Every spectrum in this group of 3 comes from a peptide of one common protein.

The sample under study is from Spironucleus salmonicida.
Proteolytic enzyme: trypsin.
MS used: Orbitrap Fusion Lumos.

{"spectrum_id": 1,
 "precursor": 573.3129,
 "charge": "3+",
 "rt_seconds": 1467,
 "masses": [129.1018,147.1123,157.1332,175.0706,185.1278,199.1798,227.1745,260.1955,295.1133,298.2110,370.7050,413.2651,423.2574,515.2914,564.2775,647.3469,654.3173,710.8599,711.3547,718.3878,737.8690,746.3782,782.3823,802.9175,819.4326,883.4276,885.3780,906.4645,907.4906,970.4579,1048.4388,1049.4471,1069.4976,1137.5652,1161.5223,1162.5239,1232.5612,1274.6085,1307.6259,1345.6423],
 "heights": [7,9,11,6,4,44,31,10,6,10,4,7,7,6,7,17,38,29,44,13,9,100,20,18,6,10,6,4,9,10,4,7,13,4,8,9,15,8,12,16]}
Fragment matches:
ion	m/z
y1	147.1123
y2	260.1955
y3	423.2574
y7	907.4906
y11	1307.6259
y11 2+	654.3173
y12 2+	710.8599
y13 2+	746.3782
y14 2+	802.9175
b2	227.1745
b3	298.2110
y1-H2O	129.1018
y6-NH3	819.4326
y13-NH3 2+	737.8690
a2	199.1798
internal LA-CO	157.1332
internal LA	185.1278
Matches:
#1 LLALGNNDARQEYLK (99%)

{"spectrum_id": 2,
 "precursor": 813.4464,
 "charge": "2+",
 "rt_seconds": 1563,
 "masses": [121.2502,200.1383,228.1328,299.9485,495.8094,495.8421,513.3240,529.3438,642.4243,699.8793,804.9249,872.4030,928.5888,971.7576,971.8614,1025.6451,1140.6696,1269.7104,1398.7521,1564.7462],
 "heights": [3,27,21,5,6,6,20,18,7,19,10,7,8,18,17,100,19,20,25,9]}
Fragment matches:
ion	m/z
y5	529.3438
y6	642.4243
y9	928.5888
y10	1025.6451
y10 2+	513.3240
y11	1140.6696
y12	1269.7104
y13	1398.7521
y13 2+	699.8793
b2	228.1328
a2	200.1383
precursor-NH3 2+	804.9249
Matches:
#1 NIEEDPSAKLALLGR (99%)

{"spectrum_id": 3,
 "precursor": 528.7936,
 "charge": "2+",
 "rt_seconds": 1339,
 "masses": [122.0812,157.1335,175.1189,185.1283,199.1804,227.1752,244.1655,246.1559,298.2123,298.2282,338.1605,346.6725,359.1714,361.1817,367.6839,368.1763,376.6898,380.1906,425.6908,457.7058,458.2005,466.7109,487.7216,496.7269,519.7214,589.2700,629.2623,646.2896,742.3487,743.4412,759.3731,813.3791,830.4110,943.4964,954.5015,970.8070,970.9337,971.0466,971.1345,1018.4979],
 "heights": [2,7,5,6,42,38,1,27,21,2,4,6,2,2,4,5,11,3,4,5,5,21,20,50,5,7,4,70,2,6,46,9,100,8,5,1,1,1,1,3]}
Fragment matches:
ion	m/z
y1	175.1189
y2	246.1559
y3	361.1817
y5	589.2700
y6	646.2896
y7	759.3731
y7 2+	380.1906
y8	830.4110
y9	943.4964
b2	227.1752
b3	298.2123
y4-NH3	458.2005
y6-NH3	629.2623
y7-NH3	742.3487
y8-NH3	813.3791
a2	199.1804
internal LA-CO	157.1335
internal LA	185.1283
Matches:
#1 LLALGNNDAR (99%)

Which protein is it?
Obg-like ATPase 1 (SS50377_15074, V6LW64).

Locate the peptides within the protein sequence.
NIEEDPSAKLALLGR (6-20), LLALGNNDAR (271-280), LLALGNNDARQEYLK (271-285).

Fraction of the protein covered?
A total of 30 of 400 residues (8%).